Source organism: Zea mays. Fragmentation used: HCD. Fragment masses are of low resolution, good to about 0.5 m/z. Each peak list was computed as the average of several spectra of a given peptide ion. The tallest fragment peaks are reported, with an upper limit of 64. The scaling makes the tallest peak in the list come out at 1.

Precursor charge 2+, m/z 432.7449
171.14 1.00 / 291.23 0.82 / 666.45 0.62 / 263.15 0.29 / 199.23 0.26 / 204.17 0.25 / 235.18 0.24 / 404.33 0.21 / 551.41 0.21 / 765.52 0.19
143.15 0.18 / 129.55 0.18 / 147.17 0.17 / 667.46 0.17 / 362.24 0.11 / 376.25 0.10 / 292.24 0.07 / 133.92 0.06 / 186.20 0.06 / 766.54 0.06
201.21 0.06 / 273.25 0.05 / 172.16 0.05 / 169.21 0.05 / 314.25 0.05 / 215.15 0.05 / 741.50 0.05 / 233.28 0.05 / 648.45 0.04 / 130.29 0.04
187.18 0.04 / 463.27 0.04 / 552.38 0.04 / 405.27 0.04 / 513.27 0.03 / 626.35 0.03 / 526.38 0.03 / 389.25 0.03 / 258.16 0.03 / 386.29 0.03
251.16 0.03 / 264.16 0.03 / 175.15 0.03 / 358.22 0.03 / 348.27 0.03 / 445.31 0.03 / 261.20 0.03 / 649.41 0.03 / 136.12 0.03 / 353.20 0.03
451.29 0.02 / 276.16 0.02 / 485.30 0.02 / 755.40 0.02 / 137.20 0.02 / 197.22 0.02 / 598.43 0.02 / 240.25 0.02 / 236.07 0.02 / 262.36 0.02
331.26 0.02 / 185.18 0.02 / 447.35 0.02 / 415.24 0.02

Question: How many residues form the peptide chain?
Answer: The peptide has 8 residues.

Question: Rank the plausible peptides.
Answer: VVDFISGK
P(correct): 99%
Lower-ranked matches: none

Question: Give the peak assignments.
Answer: 147.17 (y1), 171.14 (a2), 186.20 (y2-H2O), 199.23 (b2), 204.17 (y2), 273.25 (y3-H2O), 291.23 (y3), 314.25 (b3), 386.29 (y4-H2O), 404.33 (y4), 405.27 (y4 M+1), 551.41 (y5), 552.38 (y5 M+1), 648.45 (y6-H2O), 666.45 (y6), 667.46 (y6 M+1), 765.52 (y7), 766.54 (y7 M+1)

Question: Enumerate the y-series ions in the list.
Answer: y1, y2, y3, y4, y5, y6 and y7.

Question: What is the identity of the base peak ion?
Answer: m/z 171.14 is due to a2, that is, the first 2 residues (VV), charge 1+, minus CO.

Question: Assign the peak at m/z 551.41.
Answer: m/z 551.41 is identified as y5, representing the last 5 residues (FISGK), charge 1+.